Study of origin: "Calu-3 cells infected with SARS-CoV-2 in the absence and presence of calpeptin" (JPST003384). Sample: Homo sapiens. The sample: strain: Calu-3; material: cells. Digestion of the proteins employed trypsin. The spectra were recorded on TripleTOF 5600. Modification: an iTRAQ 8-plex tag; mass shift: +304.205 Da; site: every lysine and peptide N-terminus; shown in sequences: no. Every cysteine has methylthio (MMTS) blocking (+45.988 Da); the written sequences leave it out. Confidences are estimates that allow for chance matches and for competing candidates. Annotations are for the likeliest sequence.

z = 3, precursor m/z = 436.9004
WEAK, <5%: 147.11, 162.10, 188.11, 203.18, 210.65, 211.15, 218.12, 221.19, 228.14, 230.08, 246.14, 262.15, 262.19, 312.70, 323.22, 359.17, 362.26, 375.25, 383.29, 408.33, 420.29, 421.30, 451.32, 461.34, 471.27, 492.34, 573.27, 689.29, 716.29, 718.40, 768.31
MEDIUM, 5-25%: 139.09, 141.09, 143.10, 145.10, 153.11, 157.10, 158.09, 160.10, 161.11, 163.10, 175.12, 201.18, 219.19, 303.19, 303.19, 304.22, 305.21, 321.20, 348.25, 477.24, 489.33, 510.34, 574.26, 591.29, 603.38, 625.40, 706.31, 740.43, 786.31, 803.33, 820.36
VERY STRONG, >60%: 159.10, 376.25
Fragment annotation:
175.12	y1 +R
262.15	y2 +S
477.24	y4 +TN
591.29	y5 +N
706.31	y6 +D
820.36	y7 +N
376.25	b1 +A
489.33	b2 +I
603.38	b3 +N
718.40	b4 +D
359.17	y3-NH3
573.27	y5-H2O
574.26	y5-NH3
689.29	y6-NH3
803.33	y7-NH3
348.25	a1
461.34	a2
305.21	tag ion
Proposed sequence: AINDNTNSR (confidence 0.99)
PTMs: only the fixed ones
Calculated monoisotopic mass: 1307.6736 Da
Mass error: +4.4 ppm
Explained intensity: 37%
Backbone bonds with an ion: 7 of 8
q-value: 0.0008
Protein: Transmembrane emp24 domain-containing protein 2 (TMED2, Q15363)
Species: Homo sapiens
Precursor neutral mass: 1307.679 Da